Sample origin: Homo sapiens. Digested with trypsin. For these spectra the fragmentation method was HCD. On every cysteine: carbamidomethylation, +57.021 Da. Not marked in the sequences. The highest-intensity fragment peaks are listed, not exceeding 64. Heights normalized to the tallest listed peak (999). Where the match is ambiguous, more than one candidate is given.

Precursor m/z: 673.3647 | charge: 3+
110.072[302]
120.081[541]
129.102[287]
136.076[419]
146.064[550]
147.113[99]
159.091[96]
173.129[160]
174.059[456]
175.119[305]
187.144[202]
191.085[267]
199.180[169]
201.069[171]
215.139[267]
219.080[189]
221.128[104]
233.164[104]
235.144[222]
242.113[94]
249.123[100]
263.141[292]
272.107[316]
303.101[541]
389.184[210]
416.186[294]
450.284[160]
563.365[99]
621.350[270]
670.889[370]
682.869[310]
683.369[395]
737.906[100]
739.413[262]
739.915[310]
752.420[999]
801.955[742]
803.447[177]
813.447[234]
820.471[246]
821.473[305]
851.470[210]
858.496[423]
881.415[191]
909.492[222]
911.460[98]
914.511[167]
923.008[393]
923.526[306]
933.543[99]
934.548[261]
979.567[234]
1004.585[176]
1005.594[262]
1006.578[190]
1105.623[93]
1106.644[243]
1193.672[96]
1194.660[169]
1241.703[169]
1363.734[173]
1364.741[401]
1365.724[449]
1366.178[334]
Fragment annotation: y(1) at 147.113, y(7) at 851.470, y(8) at 979.567, y(10) at 1241.703, y(10) 2+ at 621.350, y(11) 2+ at 670.889, y(12) 2+ at 752.420, y(13) 2+ at 801.955, y(14) 2+ at 858.496, b(1) at 174.059, b(2) at 303.101, b(3) at 416.186, y(1)-H2O at 129.102, y(15)-NH3 2+ at 914.511, a(1) at 146.064, internal-VY-CO at 235.144, internal-VY at 263.141, imm(F) at 120.081, imm(Y) at 136.076
Peptide call: [Acetyl]-MEIVYVYVKKRSEFGK, 0.99
Calculated mass: 2017.0707 Da; Mass error: +0.8 ppm; Explained intensity: 43%; Bonds covered: 9 of 15; Protein match: Dynein axonemal intermediate chain 2 (DNAI2, Q9GZS0); Location: 1-16; Measured neutral mass: 2017.072 Da; Residues the ladder does not order: Y7-V8, K10-G15